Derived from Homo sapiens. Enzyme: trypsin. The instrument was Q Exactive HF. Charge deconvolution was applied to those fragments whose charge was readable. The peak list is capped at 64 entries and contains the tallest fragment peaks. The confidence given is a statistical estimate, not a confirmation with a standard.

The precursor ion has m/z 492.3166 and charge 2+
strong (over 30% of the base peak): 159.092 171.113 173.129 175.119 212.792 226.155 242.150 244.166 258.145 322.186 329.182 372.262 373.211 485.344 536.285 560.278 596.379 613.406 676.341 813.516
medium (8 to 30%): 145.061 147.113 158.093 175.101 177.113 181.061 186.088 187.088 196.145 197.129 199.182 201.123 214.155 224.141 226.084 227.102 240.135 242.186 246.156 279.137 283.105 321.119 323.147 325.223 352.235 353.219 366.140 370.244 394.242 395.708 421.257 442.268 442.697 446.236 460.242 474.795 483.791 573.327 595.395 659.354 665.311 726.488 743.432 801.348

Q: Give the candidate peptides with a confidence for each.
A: GLSLQIKPK [0.99]

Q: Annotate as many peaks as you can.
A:
244.166: y2
329.182: internal SLQ
813.516: y7
171.113: b2
613.406: y5
485.344: y4
258.145: b3
596.379: y5-17
226.155: y2-18
372.262: y3
147.113: y1
726.488: y6
240.135: b3-18
442.268: internal LSLQ
353.219: b4-18
370.244: internal QIK

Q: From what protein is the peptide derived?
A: Transformation/transcription domain-associated protein (TRRAP, Q9Y4A5), residues 2718 to 2726.

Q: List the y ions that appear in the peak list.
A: y1, y2, y3, y4, y5, y6 and y7.

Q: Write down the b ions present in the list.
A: b2 and b3.

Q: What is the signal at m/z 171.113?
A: What appears at m/z 171.113 is b2, namely the first 2 residues (GL), charge 1+.